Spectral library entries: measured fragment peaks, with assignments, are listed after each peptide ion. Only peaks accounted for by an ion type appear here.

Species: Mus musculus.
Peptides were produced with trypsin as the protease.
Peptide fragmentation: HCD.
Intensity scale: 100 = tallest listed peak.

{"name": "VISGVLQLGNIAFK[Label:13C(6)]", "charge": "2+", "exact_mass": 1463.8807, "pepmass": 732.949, "peaks": [[101.07, 15, "immonium Q"], [120.08, 40, "immonium F"], [135.12, 22, "y1-H2O"], [136.11, 10, "y1-NH3"], [153.13, 19, "y1"], [185.16, 100, "a2"], [213.16, 41, "b2"], [244.13, 35, "SGV internal"], [285.16, 9, "LGN internal"], [300.20, 12, "y2"], [339.20, 16, "b4-H2O"], [341.22, 9, "VLQ internal"], [357.21, 24, "b4"], [371.24, 17, "y3"], [456.28, 11, "b5"], [484.32, 11, "y4"], [598.36, 12, "y5"], [655.39, 33, "y6"], [768.47, 31, "y7"], [879.50, 16, "y8-NH3"], [896.53, 16, "y8"], [1009.61, 32, "y9"], [1252.74, 20, "y12"]]}
Est. probability: 0.99

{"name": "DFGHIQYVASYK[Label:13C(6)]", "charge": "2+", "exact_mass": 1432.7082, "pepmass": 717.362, "peaks": [[110.07, 100, "immonium H"], [120.08, 21, "immonium F"], [135.12, 35, "y1-H2O"], [136.08, 63, "immonium Y"], [136.11, 23, "y1-NH3"], [153.13, 44, "y1"], [235.11, 27, "a2"], [308.17, 10, "GHI internal"], [316.20, 24, "y2"], [342.16, 9, "FGH internal"], [403.23, 28, "y3"], [429.19, 33, "a4"], [457.18, 40, "b4"], [474.27, 21, "y4"], [542.27, 12, "a5"], [557.80, 11, "y9(2+)"], [570.27, 15, "b5"], [573.33, 10, "y5"], [586.31, 10, "y10(2+)"], [586.82, 11, "y10(2+) M+1"], [698.32, 10, "b6"], [736.40, 10, "y6"], [847.43, 11, "y7-NH3"], [861.39, 15, "b7"], [864.46, 21, "y7"], [977.54, 24, "y8"]]}
Est. probability: 0.99

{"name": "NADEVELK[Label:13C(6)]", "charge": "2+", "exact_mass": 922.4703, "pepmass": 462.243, "peaks": [[102.06, 24, "immonium E"], [135.12, 84, "y1-H2O"], [136.11, 29, "y1-NH3"], [153.13, 61, "y1"], [158.09, 100, "a2"], [169.06, 15, "b2-NH3"], [186.09, 33, "b2"], [248.21, 12, "y2-H2O"], [266.22, 67, "y2"], [344.14, 16, "DEV internal"], [377.25, 41, "y3-H2O"], [395.26, 33, "y3"], [473.19, 19, "DEVE internal"], [494.33, 23, "y4"], [605.36, 16, "y5-H2O"], [623.37, 27, "y5"], [738.40, 52, "y6"], [809.44, 16, "y7"]]}
Est. probability: 0.99

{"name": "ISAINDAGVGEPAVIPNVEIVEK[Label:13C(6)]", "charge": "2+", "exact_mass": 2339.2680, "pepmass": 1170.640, "peaks": [[169.10, 5, "PA internal"], [183.11, 7, "b2-H2O"], [201.12, 5, "b2"], [212.10, 6, "PN internal"], [228.13, 7, "IN internal"], [230.08, 5, "ND internal"], [254.15, 22, "b3-H2O"], [268.17, 10, "PAV internal"], [272.16, 14, "b3"], [282.17, 4, "y2"], [301.11, 6, "NDA internal"], [311.17, 11, "PNV internal"], [343.16, 11, "IND internal"], [357.25, 9, "a4"], [358.13, 7, "NDAG internal"], [381.25, 13, "y3"], [385.24, 5, "b4"], [386.20, 5, "SAIN internal"], [414.20, 9, "AIND internal"], [440.21, 20, "PNVE internal"], [494.33, 10, "y4"], [553.30, 20, "PNVEI internal"], [596.30, 7, "b6-H2O"], [614.31, 7, "b6"], [623.37, 9, "y5"], [652.37, 13, "PNVEIV internal"], [742.37, 5, "b8"], [823.43, 8, "b9-H2O"], [841.44, 5, "b9"], [933.53, 100, "y8"], [1046.62, 21, "y9"], [1145.69, 5, "y10"], [1313.78, 49, "y12"], [1499.84, 18, "y14"]]}
Est. probability: 0.99